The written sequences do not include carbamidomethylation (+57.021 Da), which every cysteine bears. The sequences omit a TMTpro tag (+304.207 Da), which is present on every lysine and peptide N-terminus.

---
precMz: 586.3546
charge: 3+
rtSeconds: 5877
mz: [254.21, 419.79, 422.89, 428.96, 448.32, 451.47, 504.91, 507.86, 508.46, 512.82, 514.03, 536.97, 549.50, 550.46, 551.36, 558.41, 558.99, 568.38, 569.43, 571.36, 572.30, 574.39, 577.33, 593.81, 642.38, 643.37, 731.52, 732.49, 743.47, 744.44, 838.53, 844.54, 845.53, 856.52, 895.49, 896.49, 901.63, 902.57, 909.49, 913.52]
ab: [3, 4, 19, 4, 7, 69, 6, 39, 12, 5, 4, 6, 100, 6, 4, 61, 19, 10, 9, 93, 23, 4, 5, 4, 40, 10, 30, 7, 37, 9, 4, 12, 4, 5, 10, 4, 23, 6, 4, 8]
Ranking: {"ILAEIGLTAPDIAR": "good"}
Modified residues: only the fixed ones; Elemental formula: C73[13C]7H138N18[15N]2O23; Precursor mass error: +0.0 ppm; Explained intensity: 87%; Cleavages seen: 6 of 13; Protein: 1-deoxy-D-xylulose-5-phosphate synthase (dxs, A0A291QIA1); Taxon: Streptomyces formicae; Measured neutral mass: 1756.042 Da; Cleavage: one end was not made by the enzyme; Order taken from the database: I1-E4, P10-R14
Assignments: 549.50 b8-18^2, 571.36 y5, 451.47 b6^2, 558.41 b8^2, 642.38 y6, 507.86 b7^2, 743.47 y7, 731.52 b4, 901.63 b6, 572.30 y5 13C, 422.89 b5^2, 844.54 b5, 895.49 y9-18, 643.37 y6 13C, 744.44 y7 13C, 913.52 y9, 732.49 b4 13C, 448.32 y9-18^2, 902.57 b6 13C, 504.91 y10-18^2, 856.52 y8, 838.53 y8-18, 574.39 a3, 428.96 y8^2, 419.79 y8-18^2, 593.81 b9^2, 845.53 b5 13C

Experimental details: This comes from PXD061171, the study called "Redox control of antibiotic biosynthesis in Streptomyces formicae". Sampled organism(s): Streptomyces formicae. The sample: material: whole-cell biomass; medium: SFM agar; time: 5 days growth. The digestion used trypsin. Precursors were fragmented using CID; instrument: Orbitrap Eclipse. Fragment tolerance: 0.5 m/z.